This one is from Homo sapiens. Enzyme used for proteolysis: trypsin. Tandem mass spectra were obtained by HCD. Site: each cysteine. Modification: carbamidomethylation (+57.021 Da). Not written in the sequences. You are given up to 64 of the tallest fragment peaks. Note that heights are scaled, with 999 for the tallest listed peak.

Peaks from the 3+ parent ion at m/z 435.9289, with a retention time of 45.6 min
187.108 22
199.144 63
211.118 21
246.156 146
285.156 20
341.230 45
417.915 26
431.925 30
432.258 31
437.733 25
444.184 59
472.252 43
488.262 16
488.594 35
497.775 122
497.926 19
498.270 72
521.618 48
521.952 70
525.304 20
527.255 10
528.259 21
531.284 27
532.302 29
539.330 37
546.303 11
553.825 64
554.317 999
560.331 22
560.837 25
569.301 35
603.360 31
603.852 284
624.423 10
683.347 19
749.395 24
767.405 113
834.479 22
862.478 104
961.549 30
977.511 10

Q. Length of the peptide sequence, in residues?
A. Peptide length = 12 residues.

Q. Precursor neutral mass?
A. 1304.765 Da, i.e. (m/z − 1.00728) × 3.

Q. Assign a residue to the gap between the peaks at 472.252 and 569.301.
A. gap=97.049; residue=proline (P); residue mass=97.053

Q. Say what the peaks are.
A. 246.16 (y2 +AR), 472.25 (y4 +PQ[+0.9840]), 569.30 (y5 +P), 285.16 (y5^2), 767.41 (y7 +PT), 497.78 (y9^2 +AR), 554.32 (y10^2 +I), 603.85 (y11^2 +V), 199.14 (b2 +VV), 749.40 (y7-H2O), 977.51 (y9-NH3), 341.23 (int. IAR)

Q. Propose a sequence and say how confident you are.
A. VVIARPTPPQ[+0.9840]AR (prob. 99%)

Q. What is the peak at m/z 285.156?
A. The ion at m/z 285.156 is y5^2, corresponding to the last 5 residues (PPQAR), charge 2+.

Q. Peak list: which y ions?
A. y2, y4, y5, y7, y9, y10 and y11.